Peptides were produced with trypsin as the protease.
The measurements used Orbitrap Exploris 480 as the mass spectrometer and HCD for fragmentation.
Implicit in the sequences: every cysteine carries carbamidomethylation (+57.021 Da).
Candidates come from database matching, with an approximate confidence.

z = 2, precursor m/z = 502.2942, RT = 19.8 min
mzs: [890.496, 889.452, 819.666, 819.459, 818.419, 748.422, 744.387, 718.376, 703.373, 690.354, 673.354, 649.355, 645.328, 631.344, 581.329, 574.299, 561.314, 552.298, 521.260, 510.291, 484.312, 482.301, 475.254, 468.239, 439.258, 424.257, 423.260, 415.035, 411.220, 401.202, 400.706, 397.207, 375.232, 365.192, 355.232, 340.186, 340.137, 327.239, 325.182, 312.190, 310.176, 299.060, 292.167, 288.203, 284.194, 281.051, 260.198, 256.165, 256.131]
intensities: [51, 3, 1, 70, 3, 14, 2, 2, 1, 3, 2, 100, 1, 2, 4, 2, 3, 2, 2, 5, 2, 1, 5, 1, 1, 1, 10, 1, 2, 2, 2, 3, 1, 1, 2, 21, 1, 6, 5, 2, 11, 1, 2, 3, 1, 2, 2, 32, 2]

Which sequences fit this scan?
IAAVPEIYK [99%]

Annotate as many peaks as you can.
  649.355 y_5
  819.459 y_7
  890.496 y_8
  256.165 b_3
  340.186 internal PEI
  748.422 y_6
  310.176 y_2
  423.260 y_3
  327.239 a_4
  325.182 y_5²⁺
  581.329 b_6
  397.207 internal AVPE
  631.344 y_5-H2O
  355.232 b_4
  552.298 y_4
  292.167 y_2-H2O
  439.258 internal VPEI

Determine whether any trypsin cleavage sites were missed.
It has none.

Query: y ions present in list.
y2, y3, y4, y5, y6, y7 and y8.

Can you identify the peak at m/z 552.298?
m/z 552.298 is labelled y_4, which refers to the last 4 residues (EIYK), charge 1+.

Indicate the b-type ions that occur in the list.
b3, b4 and b6.